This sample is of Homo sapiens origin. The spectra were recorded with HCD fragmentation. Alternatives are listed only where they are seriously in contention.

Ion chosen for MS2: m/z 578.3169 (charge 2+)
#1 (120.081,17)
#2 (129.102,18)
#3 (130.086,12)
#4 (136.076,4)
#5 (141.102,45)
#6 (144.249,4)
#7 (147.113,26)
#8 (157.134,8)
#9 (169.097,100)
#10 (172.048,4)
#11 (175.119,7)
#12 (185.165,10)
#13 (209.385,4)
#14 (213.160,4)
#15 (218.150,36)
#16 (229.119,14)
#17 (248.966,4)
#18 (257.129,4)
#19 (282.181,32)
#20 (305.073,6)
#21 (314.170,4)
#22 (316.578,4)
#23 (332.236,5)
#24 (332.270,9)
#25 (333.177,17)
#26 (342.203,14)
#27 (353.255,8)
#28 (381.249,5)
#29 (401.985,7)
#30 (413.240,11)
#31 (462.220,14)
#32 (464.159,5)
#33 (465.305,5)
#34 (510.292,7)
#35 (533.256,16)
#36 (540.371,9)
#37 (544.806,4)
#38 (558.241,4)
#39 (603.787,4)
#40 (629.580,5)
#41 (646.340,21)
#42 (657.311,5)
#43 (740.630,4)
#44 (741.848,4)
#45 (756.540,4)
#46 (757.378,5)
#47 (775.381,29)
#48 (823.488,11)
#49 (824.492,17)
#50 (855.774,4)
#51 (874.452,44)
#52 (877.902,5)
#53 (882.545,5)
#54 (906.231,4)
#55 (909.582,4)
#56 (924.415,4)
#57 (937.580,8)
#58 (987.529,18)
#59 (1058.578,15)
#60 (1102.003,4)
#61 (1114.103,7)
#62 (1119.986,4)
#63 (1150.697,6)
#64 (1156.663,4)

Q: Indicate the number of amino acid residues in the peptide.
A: Residues: 11.

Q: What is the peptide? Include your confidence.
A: PAIVELAEDAK
Assignment confidence: 99%

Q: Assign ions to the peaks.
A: 129.102 y1-18, 130.086 y1-17, 141.102 a2, 147.113 y1, 169.097 b2, 185.165 int(IV-28), 213.160 int(IV), 218.150 y2, 229.119 int(VE), 282.181 b3, 314.170 int(ELA), 333.177 y3, 342.203 int(IVE), 353.255 a4, 381.249 b4, 413.240 int(AIVE), 462.220 y4, 510.292 b5, 533.256 y5, 646.340 y6, 757.378 y7-18, 775.381 y7, 874.452 y8, 987.529 y9, 1058.578 y10

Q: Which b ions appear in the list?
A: b2, b3, b4 and b5.

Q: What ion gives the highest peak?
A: m/z 169.097, ion b2, the first 2 residues (PA), charge 1+.